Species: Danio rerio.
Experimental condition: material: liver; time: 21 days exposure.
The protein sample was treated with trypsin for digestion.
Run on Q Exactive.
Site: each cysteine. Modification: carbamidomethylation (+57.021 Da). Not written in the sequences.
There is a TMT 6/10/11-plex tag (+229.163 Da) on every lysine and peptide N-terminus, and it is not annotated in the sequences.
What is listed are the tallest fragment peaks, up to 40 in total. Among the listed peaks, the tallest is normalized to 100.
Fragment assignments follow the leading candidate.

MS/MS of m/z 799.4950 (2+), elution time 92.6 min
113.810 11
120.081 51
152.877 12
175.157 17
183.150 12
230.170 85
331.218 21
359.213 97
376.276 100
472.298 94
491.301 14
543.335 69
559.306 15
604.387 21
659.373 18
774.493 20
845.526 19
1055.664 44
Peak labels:
  376.276 y1
  491.301 y2
  604.387 y3
  774.493 y5
  845.526 y6
  1055.664 y8
  359.213 b1
  472.298 b2
  543.335 b3
  331.218 a1
  230.170 intact tag
Top hit: ELAPIAGLLDK
Assignment confidence: 99%
Modified residues: only the fixed ones
Monoisotopic mass: 1596.9856 Da
Precursor error: -6.4 ppm
Share of listed intensity explained: 81%
Cleavages seen: 8 of 10
Protein: Short-chain specific acyl-CoA dehydrogenase, mitochondrial (acads, Q6AXI7)
Location: 45-55
Neutral mass: 1596.975 Da
Order taken from the database: P4-I5, G7-L8